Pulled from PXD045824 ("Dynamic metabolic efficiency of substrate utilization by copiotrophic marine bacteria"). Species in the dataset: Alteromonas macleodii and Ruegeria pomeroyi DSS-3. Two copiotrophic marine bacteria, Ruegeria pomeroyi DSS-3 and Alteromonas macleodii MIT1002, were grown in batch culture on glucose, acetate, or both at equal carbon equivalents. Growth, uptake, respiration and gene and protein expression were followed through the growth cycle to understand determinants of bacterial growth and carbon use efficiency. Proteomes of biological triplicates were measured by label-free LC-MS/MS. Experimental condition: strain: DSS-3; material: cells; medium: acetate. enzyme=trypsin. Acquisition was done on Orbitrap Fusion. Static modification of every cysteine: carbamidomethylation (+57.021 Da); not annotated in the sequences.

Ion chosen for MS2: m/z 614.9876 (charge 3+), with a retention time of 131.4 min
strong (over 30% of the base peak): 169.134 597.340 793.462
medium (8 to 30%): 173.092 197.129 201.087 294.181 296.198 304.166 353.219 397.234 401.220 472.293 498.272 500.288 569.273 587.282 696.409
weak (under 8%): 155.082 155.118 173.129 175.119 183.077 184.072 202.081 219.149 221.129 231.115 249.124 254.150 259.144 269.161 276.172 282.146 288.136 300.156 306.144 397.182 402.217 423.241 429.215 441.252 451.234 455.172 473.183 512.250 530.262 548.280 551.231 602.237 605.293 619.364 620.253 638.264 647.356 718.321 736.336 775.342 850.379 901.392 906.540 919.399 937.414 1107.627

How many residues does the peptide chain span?
The peptide has 18 residues.

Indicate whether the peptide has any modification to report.
None to report.

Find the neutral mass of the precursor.
1841.941 Da; that is (m/z − 1.00728) times 3.

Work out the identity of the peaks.
- y2, 294.181
- y3, 441.252
- y3 2+, 221.129
- y4, 498.272
- y5, 597.340
- y6, 696.409
- y7, 793.462
- y7 2+, 397.234
- y8, 906.540
- y11, 1107.627
- b2, 201.087
- b3, 300.156
- b6, 605.293
- b7, 736.336
- b9, 850.379
- b10, 937.414
- y2-H2O, 276.172
- y3-H2O, 423.241
- b2-H2O, 183.077
- b3-H2O, 282.146
- b4-H2O, 429.215
- b5-H2O, 530.262
- b6-H2O, 587.282
- b7-H2O, 718.321
- b8-H2O, 775.342
- b10-H2O, 919.399
- a2, 173.092
- internal-PV-CO, 169.134
- internal-GGS-H2O, 184.072
- internal-PV, 197.129
- internal-GGS, 202.081
- internal-FT-H2O, 231.115
- internal-FT, 249.124
- internal-FTG-H2O, 288.136
- internal-PVV, 296.198
- internal-VGF, 304.166
- internal-FTG, 306.144
- internal-PVVG, 353.219
- internal-VGFF, 451.234
- internal-PVVGF, 500.288
- internal-PVVGFF, 647.356

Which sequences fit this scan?
#1 EAVFTGMGGSIPVVGFFK (0.99)

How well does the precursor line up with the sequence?
The error is +1.3 ppm, given a calculated m/z of 614.9868.